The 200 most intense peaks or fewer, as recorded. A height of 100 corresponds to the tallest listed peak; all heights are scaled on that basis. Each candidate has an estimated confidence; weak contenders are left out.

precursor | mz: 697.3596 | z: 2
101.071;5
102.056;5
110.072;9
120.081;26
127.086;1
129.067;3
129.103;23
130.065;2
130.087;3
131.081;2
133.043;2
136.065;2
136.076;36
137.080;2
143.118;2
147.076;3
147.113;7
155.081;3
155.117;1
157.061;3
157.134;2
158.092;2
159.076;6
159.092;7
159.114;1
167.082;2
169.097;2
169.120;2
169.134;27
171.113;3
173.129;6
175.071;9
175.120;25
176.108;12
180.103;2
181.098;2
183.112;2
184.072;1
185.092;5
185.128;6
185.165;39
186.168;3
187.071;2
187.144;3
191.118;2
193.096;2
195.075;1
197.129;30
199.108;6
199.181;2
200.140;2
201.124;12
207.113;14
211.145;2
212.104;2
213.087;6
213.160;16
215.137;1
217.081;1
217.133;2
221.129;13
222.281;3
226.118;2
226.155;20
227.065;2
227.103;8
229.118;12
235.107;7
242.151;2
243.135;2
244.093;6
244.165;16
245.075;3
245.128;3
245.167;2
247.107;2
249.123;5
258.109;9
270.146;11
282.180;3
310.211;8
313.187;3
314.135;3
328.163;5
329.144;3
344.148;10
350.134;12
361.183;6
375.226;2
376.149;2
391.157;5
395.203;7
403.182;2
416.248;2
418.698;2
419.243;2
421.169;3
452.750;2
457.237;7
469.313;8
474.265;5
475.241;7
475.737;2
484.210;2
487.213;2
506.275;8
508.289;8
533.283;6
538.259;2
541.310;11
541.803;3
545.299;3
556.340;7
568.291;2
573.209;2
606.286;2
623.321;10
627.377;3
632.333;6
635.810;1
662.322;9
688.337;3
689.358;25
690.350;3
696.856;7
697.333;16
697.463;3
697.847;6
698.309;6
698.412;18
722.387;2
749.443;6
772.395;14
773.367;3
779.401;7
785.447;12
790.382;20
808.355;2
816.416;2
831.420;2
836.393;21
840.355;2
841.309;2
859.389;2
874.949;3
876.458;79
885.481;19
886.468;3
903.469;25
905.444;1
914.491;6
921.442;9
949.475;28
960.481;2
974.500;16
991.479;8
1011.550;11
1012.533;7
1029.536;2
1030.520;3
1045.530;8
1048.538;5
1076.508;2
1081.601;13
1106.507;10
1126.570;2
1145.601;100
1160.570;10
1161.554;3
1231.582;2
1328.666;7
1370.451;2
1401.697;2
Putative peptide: FTPVLM[+15.9949]GSAIADR
Est. probability: 0.99
Modifications: oxidation on M6
Error: -1.8 ppm
Organism: Sordaria macrospora
Neutral mass: 1392.705 Da
What each peak is: 175.120 (y1+), 361.183 (y3+), 474.265 (y4+), 545.299 (y5+), 632.333 (y6+), 689.358 (y7+), 836.393 (y8+), 418.698 (y8++), 949.475 (y9+), 475.241 (y9++), 1048.538 (y10+), 1145.601 (y11+), 249.123 (b2+), 158.092 (y1-NH3+), 457.237 (y4-NH3+), 772.395 (y8-CH4SO+), 885.481 (y9-CH4SO+), 1030.520 (y10-H2O+), 1081.601 (y11-CH4SO+), 328.163 (b3-H2O+), 831.420 (b8-H2O+), 221.129 (a2+), 310.211 (int. PVL), 120.081 (Imm-F)

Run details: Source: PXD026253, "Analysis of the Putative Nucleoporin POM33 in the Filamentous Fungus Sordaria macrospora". Species sampled: Sordaria macrospora. Recorded for this sample: material: mycelium; medium: biomalt maize medium (BMM), liquid; time: 3 days growth; extract: anti-TagRFP-T pulldown, in-gel tryptic digest. Proteins were proteolysed with trypsin. These spectra were measured on Q Exactive HF. Fragment peaks have been charge-reduced to 1+ wherever their charge could be determined.